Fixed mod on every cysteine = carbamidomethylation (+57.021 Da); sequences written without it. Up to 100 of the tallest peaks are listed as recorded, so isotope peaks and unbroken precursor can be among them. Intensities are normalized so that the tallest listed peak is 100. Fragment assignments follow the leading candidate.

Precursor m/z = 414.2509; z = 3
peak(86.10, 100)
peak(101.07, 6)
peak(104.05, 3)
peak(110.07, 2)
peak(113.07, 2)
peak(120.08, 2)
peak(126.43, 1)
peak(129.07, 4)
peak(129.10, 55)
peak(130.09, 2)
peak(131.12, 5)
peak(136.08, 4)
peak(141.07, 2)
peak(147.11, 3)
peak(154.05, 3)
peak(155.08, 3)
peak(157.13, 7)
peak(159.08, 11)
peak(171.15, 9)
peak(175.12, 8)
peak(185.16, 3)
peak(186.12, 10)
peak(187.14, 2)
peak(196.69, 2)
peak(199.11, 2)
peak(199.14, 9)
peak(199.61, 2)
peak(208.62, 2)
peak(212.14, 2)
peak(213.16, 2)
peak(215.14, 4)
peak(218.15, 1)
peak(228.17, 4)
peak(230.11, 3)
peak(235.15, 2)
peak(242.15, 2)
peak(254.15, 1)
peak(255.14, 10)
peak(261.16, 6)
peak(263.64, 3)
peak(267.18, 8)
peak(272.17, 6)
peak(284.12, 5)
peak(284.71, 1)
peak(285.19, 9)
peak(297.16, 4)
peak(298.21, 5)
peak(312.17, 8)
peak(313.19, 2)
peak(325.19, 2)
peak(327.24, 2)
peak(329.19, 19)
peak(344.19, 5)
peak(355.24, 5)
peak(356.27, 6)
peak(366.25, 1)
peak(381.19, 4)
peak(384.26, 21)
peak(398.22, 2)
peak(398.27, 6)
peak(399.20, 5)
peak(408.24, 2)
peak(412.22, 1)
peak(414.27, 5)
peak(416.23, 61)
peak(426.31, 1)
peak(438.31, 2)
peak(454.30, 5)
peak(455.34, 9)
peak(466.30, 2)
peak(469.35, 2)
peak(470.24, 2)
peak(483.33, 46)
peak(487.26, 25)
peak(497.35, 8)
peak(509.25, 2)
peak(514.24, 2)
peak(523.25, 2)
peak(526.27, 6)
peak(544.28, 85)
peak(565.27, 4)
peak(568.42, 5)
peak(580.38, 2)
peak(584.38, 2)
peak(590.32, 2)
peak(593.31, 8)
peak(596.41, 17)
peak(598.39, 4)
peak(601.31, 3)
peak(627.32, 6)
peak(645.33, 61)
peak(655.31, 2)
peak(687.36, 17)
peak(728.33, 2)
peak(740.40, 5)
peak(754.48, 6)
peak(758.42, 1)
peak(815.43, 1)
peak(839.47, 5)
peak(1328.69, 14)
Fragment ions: 86.10 imm(L/I), 101.07 internal GA-CO, 129.07 internal GA, 141.07 internal TG-H2O, 155.08 internal GP, 159.08 internal TG, 171.15 internal VV-CO, 175.12 y1, 185.16 internal VI-CO, 186.12 b2, 187.14 internal IT-CO, 199.14 internal VV, 208.62 y4^2, 213.16 internal VI, 215.14 internal IT, 228.17 internal KV, 230.11 internal TGA, 255.14 y2-NH3, 263.64 y6-H2O^2, 267.18 b3-H2O, 272.17 y2, 285.19 b3, 298.21 internal VVV, 312.17 y3-NH3, 327.24 internal KVV, 329.19 y3, 366.25 b4-H2O, 384.26 b4, 398.22 y4-H2O, 399.20 y4-NH3, 416.23 y4, 426.31 internal KVVV, 455.34 a5, 466.30 b5-NH3, 470.24 y5-NH3, 483.33 b5, 487.26 y5, 526.27 y6-H2O, 544.28 y6, 568.42 a6, 596.41 b6, 627.32 y7-H2O, 645.33 y7, 740.40 y8-H2O, 754.48 b8, 758.42 y8, 839.47 y9-H2O
Plausible peptides:
1. GKVVVITGASGPR [very strong, 99%]
Elemental formula: C54H97N17O16
Theoretical neutral mass: 1239.7299 Da
Precursor mass error: +0.8 ppm
Explained intensity: 73%
Bonds covered: 11 of 12
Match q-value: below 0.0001
Source protein: L-xylulose reductase (SMACR_05842, A0A8S8ZL83)
Location: 23-35
Residues the ladder does not order: G1-K2

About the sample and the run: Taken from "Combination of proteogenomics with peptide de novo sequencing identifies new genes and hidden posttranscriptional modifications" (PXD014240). Organism(s): Sordaria macrospora. Digestion protease: trypsin.